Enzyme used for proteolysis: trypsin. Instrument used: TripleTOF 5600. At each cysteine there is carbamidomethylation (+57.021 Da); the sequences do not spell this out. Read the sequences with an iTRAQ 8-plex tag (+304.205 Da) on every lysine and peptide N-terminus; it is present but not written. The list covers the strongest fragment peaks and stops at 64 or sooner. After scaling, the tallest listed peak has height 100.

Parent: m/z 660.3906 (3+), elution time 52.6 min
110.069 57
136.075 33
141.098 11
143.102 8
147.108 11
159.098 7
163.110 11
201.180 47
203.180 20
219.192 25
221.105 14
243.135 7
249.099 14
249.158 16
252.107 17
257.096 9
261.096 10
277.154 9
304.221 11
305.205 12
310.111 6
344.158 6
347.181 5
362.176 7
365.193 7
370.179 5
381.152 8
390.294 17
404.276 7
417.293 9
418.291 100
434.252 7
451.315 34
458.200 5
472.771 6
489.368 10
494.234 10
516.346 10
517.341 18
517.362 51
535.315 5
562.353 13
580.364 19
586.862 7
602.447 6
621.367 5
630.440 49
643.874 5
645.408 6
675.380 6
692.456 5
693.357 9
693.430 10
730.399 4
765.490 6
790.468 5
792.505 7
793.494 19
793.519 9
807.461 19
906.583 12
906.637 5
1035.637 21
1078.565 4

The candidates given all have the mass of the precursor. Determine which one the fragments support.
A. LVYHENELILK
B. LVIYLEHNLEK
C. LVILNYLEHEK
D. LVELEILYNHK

LVIYLEHNLEK, listed as B. Count the b and y ions that match: 4 for A, 12 for B, 6 for C and 3 for D.

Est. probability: 99%
Peak identities: y1 +K (451.315); y2 +E (580.364); y5(2+) +HNL (472.771); y8(2+) +YLE (675.380); b1 +L (418.291); b2 +V (517.362); b3 +I (630.440); b4 +Y (793.519); b5 +L (906.583); b6 +E (1035.637); b7(2+) +H (586.862); b8(2+) +N (643.874); y2-H2O (562.353); y4-NH3 (790.468); a1 (390.294); a2 (489.368); a3 (602.447); int(IY-CO) (249.158); int(HN) (252.107); int(IY) (277.154); int(HNL) (365.193); int(EHN) (381.152); int(LEHN) (494.234); Imm-H (110.069); Imm-Y (136.075)